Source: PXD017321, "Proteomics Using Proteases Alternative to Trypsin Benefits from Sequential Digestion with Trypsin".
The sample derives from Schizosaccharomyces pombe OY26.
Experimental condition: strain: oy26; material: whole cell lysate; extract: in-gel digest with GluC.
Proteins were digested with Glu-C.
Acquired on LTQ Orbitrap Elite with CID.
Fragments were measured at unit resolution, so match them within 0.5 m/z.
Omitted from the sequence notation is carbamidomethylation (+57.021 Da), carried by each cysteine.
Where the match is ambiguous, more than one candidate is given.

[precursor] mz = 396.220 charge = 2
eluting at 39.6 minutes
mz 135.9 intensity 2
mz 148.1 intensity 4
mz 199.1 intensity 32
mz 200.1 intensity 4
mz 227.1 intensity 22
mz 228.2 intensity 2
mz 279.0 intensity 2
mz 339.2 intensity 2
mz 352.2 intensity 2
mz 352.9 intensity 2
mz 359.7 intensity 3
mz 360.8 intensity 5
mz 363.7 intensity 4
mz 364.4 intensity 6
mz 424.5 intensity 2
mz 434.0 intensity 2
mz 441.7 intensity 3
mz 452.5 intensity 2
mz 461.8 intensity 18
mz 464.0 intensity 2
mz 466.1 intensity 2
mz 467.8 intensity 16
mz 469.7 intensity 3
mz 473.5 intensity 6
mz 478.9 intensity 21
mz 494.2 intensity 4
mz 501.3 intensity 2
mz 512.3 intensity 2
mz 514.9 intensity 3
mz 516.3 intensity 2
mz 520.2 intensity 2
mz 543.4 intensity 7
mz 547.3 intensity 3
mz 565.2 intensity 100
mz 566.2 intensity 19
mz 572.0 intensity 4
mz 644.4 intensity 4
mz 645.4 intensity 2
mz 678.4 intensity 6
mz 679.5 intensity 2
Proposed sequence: LLAKAM[Oxidation]E
Chance of being right: 0.98
PTMs: oxidation on M6
Bond coverage: 4 of 6
Protein: Heat shock protein 60, mitochondrial (hsp60, Q09864)
Location: 192-198
Taxon: Schizosaccharomyces pombe
Order taken from the database: K4-M6
Fragment annotation:
mz 135.9 intensity 2 unknown
mz 148.1 intensity 4 y1
mz 199.1 intensity 32 a2
mz 200.1 intensity 4 unknown
mz 227.1 intensity 22 b2
mz 228.2 intensity 2 unknown
mz 279.0 intensity 2 unknown
mz 339.2 intensity 2 unknown
mz 352.2 intensity 2 unknown
mz 352.9 intensity 2 unknown
mz 359.7 intensity 3 unknown
mz 360.8 intensity 5 unknown
mz 363.7 intensity 4 unknown
mz 364.4 intensity 6 unknown
mz 424.5 intensity 2 unknown
mz 434.0 intensity 2 unknown
mz 441.7 intensity 3 unknown
mz 452.5 intensity 2 unknown
mz 461.8 intensity 18 unknown
mz 464.0 intensity 2 unknown
mz 466.1 intensity 2 unknown
mz 467.8 intensity 16 unknown
mz 469.7 intensity 3 unknown
mz 473.5 intensity 6 unknown
mz 478.9 intensity 21 unknown
mz 494.2 intensity 4 y4
mz 501.3 intensity 2 unknown
mz 512.3 intensity 2 unknown
mz 514.9 intensity 3 unknown
mz 516.3 intensity 2 unknown
mz 520.2 intensity 2 unknown
mz 543.4 intensity 7 unknown
mz 547.3 intensity 3 y5-H2O
mz 565.2 intensity 100 y5
mz 566.2 intensity 19 y5+i
mz 572.0 intensity 4 unknown
mz 644.4 intensity 4 b6
mz 645.4 intensity 2 b6+i
mz 678.4 intensity 6 y6
mz 679.5 intensity 2 y6+i